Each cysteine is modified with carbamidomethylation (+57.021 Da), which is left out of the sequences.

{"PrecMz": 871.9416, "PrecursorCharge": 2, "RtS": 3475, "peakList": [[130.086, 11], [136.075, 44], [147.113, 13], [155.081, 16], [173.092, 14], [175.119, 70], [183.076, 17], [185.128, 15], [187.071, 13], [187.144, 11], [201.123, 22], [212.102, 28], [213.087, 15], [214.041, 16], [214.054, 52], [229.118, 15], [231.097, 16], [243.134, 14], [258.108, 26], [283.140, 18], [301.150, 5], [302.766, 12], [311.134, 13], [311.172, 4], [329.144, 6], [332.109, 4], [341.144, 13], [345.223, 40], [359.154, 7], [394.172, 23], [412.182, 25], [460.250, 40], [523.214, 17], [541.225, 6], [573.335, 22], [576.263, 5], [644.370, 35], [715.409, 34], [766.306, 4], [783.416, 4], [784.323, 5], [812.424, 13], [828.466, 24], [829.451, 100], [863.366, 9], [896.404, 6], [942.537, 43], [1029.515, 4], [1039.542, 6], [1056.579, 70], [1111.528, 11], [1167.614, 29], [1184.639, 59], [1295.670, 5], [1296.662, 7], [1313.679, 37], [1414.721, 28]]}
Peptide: EAGATEQNINAAIDAVR
How sure: almost certain, 99%
Next best: n/a
Mods: none | Calculated monoisotopic mass: 1741.8595 Da | Mass error: +5.3 ppm | Share of listed intensity explained: 72% | Bond coverage: 13 of 16 | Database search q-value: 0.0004 | Measured neutral mass: 1741.869 Da | Order not fixed by the main ion series: E1-G3, A15-V16
Fragment ions: a2+ (173.092), y1+ (175.119), b2-H2O+ (183.076), int. AI (185.128), int. DA (187.071), int. ID-CO (201.123), int. TE-H2O (213.087), int. ID (229.118), int. TE (231.097), b3+ (258.108), a4+ (301.150), b4-H2O+ (311.134), b4+ (329.144), int. TEQ-H2O (341.144), y3+ (345.223), int. TEQ (359.154), b5-H2O+ (412.182), y4+ (460.250), b6-H2O+ (541.225), y5+ (573.335), y6+ (644.370), y7+ (715.409), y8-NH3+ (812.424), y8+ (829.451), b9-H2O+ (896.404), y9+ (942.537), y10-NH3+ (1039.542), y10+ (1056.579), y11-NH3+ (1167.614), y11+ (1184.639), y12-H2O+ (1295.670), y12-NH3+ (1296.662), y12+ (1313.679), y13+ (1414.721)

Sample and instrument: Protease: trypsin. MS instrument: Q Exactive.